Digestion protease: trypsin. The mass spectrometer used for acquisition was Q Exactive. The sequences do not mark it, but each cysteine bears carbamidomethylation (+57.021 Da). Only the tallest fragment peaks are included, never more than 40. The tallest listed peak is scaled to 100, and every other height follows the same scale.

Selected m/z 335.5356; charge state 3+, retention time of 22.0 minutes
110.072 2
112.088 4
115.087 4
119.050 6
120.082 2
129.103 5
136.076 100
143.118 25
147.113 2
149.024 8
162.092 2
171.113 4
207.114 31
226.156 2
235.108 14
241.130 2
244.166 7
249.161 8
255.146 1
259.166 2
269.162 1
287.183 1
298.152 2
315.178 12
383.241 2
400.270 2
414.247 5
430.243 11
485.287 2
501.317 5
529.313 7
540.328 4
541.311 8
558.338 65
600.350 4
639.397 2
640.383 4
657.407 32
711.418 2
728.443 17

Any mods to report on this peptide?
No, none.

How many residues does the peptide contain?
Residue count: 9.

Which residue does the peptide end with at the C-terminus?
Residue: lysine (K).

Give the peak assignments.
imm R-17 at 112.088, y1-18 at 129.103, imm Y at 136.076, int AV-28 at 143.118, y1 at 147.113, int AV at 171.113, int YA-28 at 207.114, y2-18 at 226.156, int YA at 235.108, y2 at 244.166, a2 at 249.161, int GTR at 315.178, y3-17 at 383.241, y3 at 400.270, int VGTR at 414.247, y4 at 501.317, y5-18 at 540.328, y5-17 at 541.311, y5 at 558.338, y6-18 at 639.397, y6-17 at 640.383, y6 at 657.407, y7-17 at 711.418, y7 at 728.443

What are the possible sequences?
1. IYAVGTRPK 99%